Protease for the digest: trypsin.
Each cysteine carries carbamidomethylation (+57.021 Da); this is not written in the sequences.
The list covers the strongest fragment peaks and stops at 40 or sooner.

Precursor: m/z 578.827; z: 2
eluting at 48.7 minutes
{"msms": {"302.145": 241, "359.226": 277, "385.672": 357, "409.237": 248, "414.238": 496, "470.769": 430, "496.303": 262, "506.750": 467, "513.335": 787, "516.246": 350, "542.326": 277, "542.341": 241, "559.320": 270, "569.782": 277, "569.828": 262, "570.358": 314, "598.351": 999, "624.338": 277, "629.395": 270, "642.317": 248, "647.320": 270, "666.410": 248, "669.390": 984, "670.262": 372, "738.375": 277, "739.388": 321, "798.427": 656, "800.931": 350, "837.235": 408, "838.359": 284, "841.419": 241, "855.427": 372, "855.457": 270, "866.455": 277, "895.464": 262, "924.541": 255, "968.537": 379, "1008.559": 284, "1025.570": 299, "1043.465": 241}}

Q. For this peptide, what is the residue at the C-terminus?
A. Residue: leucine or isoleucine (L/I).

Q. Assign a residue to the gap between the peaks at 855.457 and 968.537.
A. A difference of 113.080 is observed; it matches leucine or isoleucine (L/I), residue mass 113.084.

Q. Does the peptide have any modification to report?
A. No modifications to list.

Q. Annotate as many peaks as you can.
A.
| m/z | ion |
|---|---|
| 359.226 | y4 |
| 559.320 | y6 +AE |
| 598.351 | b6 |
| 669.390 | b7 +A |
| 798.427 | b8 +E |
| 855.457 | b9 +G |
| 968.537 | b10 +I |
| 1025.570 | b11 +G |
| 570.358 | a6 |
| 569.828 | parent-H2O 2+ |

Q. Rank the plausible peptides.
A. KAVELGAEGIGL
Certainty: confident
Not ruled out: n/a